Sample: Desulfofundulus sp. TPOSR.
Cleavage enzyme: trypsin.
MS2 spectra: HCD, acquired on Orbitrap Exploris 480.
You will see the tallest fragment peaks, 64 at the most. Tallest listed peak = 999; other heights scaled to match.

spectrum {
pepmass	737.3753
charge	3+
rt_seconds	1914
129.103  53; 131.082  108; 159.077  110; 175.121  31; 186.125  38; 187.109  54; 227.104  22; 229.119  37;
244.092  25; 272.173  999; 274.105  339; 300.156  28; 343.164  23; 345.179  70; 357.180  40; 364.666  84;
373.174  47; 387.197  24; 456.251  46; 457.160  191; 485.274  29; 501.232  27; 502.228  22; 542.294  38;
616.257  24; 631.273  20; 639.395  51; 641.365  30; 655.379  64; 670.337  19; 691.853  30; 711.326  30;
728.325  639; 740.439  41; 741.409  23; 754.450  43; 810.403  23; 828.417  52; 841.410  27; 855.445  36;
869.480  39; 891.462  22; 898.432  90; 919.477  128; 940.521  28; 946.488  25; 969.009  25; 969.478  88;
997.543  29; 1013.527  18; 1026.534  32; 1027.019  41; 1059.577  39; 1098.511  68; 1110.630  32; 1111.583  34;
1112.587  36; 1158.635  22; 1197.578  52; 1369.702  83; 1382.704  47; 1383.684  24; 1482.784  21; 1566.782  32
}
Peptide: SADVGADLVGKVEAGIPEDDPR, 99%
Elemental formula: C93H152N26O36
Theoretical neutral mass: 2209.0863 Da
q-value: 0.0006
Order taken from the database: S1-A2, G5-A6, L8-V9, G10-K11
Peaks accounted for: a2 131.082 | b2 159.077 | y1 175.121 | internal GK 186.125 | internal PE 227.104 | internal DL 229.119 | internal GAD 244.092 | y2 272.173 | b3 274.105 | internal ADL 300.156 | internal ADVG 343.164 | a4 345.179 | internal GADL 357.180 | y6^2 364.666 | b4 373.174 | y3 387.197 | internal PEDD 457.160 | b6 501.232 | y4 502.228 | b7 616.257 | y5 631.273 | y13^2 691.853 | b8-H2O 711.326 | y6 728.325 | b9-H2O 810.403 | b9 828.417 | y7 841.410 | y16^2 855.445 | y8 898.432 | y18^2 919.477 | y19^2 969.009 | y9 969.478 | b11 1013.527 | y20^2 1026.534 | y10 1098.511 | b12 1112.587 | y11 1197.578 | b15 1369.702 | y13 1382.704 | b16 1482.784